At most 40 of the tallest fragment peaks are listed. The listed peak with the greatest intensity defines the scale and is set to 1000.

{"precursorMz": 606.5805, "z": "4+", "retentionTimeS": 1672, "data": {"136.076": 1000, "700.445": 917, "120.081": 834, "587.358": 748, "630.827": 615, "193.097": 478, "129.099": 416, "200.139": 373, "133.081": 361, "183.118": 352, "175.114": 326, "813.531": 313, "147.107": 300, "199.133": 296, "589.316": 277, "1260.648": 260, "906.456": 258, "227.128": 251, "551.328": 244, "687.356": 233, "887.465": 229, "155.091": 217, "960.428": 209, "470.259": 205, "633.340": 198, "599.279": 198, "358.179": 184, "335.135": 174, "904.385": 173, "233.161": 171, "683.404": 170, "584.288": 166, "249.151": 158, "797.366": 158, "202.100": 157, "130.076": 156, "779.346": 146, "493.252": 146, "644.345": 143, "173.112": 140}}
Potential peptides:
- QVFLYPEKDEPTYILNIK(+57.02)R: 40%
Neutral mass: 2422.293 Da
Peak assignments: 120.08 = immonium F, 136.08 = immonium Y, 200.14 = a2, 358.18 = b3-17, 587.36 = y4, 633.34 = b5-18, 700.45 = y5, 797.37 = b13-17^2, 813.53 = y6

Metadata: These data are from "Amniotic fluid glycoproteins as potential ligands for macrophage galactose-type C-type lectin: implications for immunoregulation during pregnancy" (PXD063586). The sample derives from Homo sapiens. The study tests whether human amniotic fluid glycoproteins bind the macrophage galactose-type C-type lectin (MGL, CLEC10A), a possible immunoregulatory route during pregnancy. Amniotic fluid proteins were isolated by MGL pull-down and by the GalNAc-binding lectins WFL and VVL, and identified by LC-MS/MS. MGL-isolated proteins were also separated by gel into fractions. Sample details: material: amniotic fluid. Protease for the digest: trypsin. Measured on Orbitrap Exploris 480.